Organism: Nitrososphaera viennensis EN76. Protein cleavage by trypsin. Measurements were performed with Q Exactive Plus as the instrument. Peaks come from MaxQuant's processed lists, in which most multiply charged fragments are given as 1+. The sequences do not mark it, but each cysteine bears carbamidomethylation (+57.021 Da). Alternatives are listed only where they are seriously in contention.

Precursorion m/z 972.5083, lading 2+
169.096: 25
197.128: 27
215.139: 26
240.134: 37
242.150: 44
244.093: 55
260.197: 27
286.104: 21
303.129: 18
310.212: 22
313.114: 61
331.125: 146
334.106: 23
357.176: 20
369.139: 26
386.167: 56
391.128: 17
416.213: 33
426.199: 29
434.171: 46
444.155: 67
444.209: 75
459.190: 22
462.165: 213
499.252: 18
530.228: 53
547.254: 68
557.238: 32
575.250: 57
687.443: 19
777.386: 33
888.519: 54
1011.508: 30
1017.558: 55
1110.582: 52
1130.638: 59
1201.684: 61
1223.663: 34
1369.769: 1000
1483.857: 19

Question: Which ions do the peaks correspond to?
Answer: {"1369.769": "y14", "462.165": "b5", "331.125": "int(ESN)", "444.209": "int(LESN)", "547.254": "a6", "444.155": "b5-H2O", "313.114": "int(ESN-H2O)", "1201.684": "y12", "1130.638": "y11", "575.250": "b6", "1017.558": "y10", "244.093": "int(DGA)", "888.519": "y9", "434.171": "a5", "242.150": "int(GAI)", "240.134": "int(PAA)", "557.238": "b6-H2O", "260.197": "y2", "169.096": "int(PA)", "334.106": "b3", "357.176": "int(DGAI)", "687.443": "y7", "391.128": "b4"}

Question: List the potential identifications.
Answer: MSDGAIPAALESNSAGLVIK (near certain)

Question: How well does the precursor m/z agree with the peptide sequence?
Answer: From the calculated m/z, 972.5090, an error of -0.7 ppm follows.

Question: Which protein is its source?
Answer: Homoserine kinase (thrB, A0A060HNB0), residues 68 to 87.

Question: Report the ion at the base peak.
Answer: Identity of m/z 1369.769: y14 - the last 14 residues (PAALESNSAGLVIK), charge 1+.

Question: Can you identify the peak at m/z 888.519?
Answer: m/z 888.519 is due to y9, that is, the last 9 residues (SNSAGLVIK), charge 1+.